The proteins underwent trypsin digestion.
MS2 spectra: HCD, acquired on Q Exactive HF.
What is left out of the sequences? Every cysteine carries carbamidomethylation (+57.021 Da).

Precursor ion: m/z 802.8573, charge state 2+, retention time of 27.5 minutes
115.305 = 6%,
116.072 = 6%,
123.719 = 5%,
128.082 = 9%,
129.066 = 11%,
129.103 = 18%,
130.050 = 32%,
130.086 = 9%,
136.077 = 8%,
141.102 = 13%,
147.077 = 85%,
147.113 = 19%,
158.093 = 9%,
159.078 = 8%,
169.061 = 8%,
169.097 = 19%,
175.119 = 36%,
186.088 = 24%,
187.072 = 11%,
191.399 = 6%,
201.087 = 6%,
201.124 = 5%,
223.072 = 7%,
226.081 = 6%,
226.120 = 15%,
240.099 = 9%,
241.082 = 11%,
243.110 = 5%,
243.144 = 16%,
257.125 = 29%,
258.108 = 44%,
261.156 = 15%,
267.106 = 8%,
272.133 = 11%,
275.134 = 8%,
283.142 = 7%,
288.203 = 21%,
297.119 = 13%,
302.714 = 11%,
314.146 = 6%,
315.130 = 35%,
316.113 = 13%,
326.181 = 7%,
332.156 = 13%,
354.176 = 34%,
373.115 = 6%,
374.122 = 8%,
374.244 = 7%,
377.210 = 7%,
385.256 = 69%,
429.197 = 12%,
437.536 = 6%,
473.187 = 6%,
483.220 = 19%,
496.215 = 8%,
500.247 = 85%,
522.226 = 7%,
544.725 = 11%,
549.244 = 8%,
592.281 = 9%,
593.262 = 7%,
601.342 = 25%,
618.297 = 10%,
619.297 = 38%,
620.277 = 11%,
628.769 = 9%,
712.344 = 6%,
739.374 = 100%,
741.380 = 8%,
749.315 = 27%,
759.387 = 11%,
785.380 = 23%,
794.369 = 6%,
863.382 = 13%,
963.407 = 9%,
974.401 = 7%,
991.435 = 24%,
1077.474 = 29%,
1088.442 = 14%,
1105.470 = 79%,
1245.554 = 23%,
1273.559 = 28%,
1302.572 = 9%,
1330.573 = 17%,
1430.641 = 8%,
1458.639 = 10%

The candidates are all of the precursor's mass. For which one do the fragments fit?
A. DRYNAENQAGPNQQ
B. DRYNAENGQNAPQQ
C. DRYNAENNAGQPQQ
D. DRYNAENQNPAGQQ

Option D. Matched b and y ions by option: 10 for A, 8 for B, 10 for C and 14 for D.

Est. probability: 0.99
Identified fragments:
| m/z | ion |
|---|---|
| 129.066 | y1-H2O |
| 130.050 | y1-NH3 |
| 136.077 | Y immonium |
| 147.077 | y1 |
| 226.120 | PAG internal |
| 257.125 | y2-H2O |
| 258.108 | y2-NH3 |
| 272.133 | b2 |
| 275.134 | y2 |
| 283.142 | NPA internal |
| 314.146 | y3-H2O |
| 315.130 | y3-NH3 |
| 332.156 | y3 |
| 354.176 | PAGQ internal |
| 483.220 | y5-NH3 |
| 496.215 | b8²⁺ |
| 500.247 | y5 |
| 544.725 | b9-NH3²⁺ |
| 549.244 | b4 |
| 592.281 | a5 |
| 620.277 | b5 |
| 628.769 | b11-NH3²⁺ |
| 749.315 | b6 |
| 974.401 | b8-NH3 |
| 991.435 | b8 |
| 1077.474 | a9 |
| 1088.442 | b9-NH3 |
| 1105.470 | b9 |
| 1245.554 | a11 |
| 1273.559 | b11 |
| 1330.573 | b12 |
| 1430.641 | a13 |
| 1458.639 | b13 |